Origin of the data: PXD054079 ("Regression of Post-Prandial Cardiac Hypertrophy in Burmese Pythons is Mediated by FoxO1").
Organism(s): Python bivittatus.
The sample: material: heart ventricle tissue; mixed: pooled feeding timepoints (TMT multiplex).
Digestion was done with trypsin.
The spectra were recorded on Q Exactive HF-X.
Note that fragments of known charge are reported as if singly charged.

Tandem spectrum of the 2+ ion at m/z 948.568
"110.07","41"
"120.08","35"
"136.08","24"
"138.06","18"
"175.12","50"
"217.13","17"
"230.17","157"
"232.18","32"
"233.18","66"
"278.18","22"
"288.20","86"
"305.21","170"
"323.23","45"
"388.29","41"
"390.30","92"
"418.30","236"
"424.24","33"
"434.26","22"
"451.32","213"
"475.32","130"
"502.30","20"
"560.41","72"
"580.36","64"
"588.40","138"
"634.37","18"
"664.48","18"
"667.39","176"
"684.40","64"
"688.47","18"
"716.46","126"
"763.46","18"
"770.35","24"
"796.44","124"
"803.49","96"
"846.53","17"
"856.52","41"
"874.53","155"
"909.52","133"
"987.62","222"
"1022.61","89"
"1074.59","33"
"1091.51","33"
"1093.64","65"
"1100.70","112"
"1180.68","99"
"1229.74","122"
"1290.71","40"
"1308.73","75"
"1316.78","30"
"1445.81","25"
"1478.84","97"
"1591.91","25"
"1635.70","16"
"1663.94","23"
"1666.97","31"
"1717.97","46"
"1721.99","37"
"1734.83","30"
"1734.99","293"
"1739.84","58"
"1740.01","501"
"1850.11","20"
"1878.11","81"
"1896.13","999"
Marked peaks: 451.32 [y(1) +K[TMTpro]], 580.36 [y(2) +E], 667.39 [y(3) +S], 796.44 [y(4) +E], 909.52 [y(5) +L], 1022.61 [y(6) +L], 1093.64 [y(7) +A], 1180.68 [y(8) +S], 1308.73 [y(9) +Q], 1478.84 [y(11) +GI], 418.30 [b(1) +[TMTpro]-L], 475.32 [b(2) +G], 588.40 [b(3) +I], 716.46 [b(4) +Q], 803.49 [b(5) +S], 874.53 [b(6) +A], 987.62 [b(7) +L], 1100.70 [b(8) +L], 1229.74 [b(9) +E], 1316.78 [b(10) +S], 1445.81 [b(11) +E], 856.52 [b(6)-H2O], 390.30 [a(1)], 560.41 [a(3)], 688.47 [a(4)], 846.53 [a(6)], 1896.13 [prec], 305.21 [cleaved tag]
Proposed peptide: [TMTpro]-LGIQSALLESEK[TMTpro] (prob. 0.99)
Backbone bonds with an ion: 11 of 11
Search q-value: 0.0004
Protein match: Glutaredoxin-related protein 5, mitochondrial (GLRX5, A0A9F2NVI1)
Protein positions: 142-153
Stretches of unproven order: none